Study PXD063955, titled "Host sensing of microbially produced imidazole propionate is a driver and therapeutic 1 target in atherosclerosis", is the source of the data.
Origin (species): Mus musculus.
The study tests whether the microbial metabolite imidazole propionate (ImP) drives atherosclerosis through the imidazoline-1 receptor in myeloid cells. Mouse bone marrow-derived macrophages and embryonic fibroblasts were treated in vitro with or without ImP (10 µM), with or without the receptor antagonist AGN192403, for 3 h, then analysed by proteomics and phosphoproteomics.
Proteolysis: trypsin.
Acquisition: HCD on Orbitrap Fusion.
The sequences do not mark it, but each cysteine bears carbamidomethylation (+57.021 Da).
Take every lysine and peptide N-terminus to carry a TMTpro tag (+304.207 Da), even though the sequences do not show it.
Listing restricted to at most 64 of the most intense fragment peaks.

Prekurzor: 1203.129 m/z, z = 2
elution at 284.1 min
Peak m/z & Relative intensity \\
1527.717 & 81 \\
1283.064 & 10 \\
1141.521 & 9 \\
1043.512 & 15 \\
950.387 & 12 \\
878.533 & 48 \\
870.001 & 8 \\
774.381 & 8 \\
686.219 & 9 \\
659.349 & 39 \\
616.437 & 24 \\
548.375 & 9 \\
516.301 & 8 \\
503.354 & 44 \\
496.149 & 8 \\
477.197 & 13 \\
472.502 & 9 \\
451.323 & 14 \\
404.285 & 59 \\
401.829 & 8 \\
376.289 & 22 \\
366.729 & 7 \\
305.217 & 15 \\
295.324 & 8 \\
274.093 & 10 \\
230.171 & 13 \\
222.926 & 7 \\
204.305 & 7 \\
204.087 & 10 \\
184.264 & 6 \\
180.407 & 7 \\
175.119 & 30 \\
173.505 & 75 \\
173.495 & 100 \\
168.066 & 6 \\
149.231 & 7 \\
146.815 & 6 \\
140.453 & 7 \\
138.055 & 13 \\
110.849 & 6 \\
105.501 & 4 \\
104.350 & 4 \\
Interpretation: VVIFDPSWNPATDAQAVDR - 90%
Modified residues: only the fixed ones
Monoisotopic mass: 2404.2348 Da
Bond coverage: 8 of 18
Organism: Mus musculus
Neutral mass: 2404.243 Da
Order not fixed by the main ion series: F4-D5, P6-N9, P10-T12, A14-D18
Annotated peaks: y1 = 175.119 | y6 = 659.349 | y7 = 774.381 | y10 = 1043.512 | y14 = 1527.717 | b1 = 404.285 | b2 = 503.354 | b3 = 616.437 | b5 = 878.533 | a1 = 376.289 | whole tag = 305.217